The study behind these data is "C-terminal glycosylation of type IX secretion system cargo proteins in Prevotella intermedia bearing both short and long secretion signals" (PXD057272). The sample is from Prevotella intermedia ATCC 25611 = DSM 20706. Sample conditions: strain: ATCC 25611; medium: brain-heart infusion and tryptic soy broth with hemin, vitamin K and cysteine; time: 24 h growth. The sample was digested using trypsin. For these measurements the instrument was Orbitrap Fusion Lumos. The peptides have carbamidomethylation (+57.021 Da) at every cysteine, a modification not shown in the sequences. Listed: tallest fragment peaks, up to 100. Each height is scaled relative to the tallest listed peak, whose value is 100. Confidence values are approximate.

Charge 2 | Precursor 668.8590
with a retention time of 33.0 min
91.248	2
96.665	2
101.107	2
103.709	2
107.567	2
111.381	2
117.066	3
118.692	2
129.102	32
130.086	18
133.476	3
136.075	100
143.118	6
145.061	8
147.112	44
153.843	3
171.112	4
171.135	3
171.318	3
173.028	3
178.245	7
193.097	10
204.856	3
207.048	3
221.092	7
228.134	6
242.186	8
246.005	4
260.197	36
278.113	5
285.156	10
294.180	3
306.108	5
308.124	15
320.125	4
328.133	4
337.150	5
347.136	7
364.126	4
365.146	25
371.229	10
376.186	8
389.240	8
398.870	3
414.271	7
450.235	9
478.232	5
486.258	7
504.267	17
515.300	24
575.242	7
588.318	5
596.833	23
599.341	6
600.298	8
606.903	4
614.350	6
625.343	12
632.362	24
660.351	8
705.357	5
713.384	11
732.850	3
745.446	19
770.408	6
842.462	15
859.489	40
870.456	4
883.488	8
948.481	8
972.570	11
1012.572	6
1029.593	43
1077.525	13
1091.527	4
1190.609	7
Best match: SGYGLNLKDELK (confidence 0.99)
Modifications: none | Elemental formula: C59H97N15O20 | Theoretical neutral mass: 1335.7034 Da | Precursor mass error: +0.0 ppm | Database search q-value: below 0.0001 | Taxon: Prevotella intermedia | Order taken from the database: none
Explained peaks: 136.075 (imm Y), 147.112 (y_1), 1029.593 (y_9), 859.489 (y_7), 260.197 (y_2), 129.102 (y_1-H2O), 365.146 (b_4), 632.362 (y_5), 515.300 (y_9²⁺), 596.833 (y_10²⁺), 745.446 (y_6), 130.086 (y_1-NH3), 504.267 (y_4), 842.462 (y_7-NH3), 308.124 (b_3), 1077.525 (b_10), 625.343 (y_11²⁺), 972.570 (y_8), 285.156 (GLN internal), 371.229 (y_3-H2O), 193.097 (GY-CO internal), 450.235 (a_5), 389.240 (y_3), 948.481 (b_9), 145.061 (b_2), 242.186 (y_2-H2O), 660.351 (p-NH3²⁺), 1190.609 (b_11), 347.136 (b_4-H2O), 486.258 (y_4-H2O), 575.242 (b_6-NH3), 221.092 (GY internal), 614.350 (y_5-H2O), 1012.572 (y_9-NH3), 143.118 (GL-CO internal), 228.134 (LN internal), 278.113 (GYG internal), 705.357 (b_7), 337.150 (a_4), 588.318 (y_10-NH3²⁺), 478.232 (b_5), 171.112 (GL internal), 117.066 (a_2), 101.107 (imm K)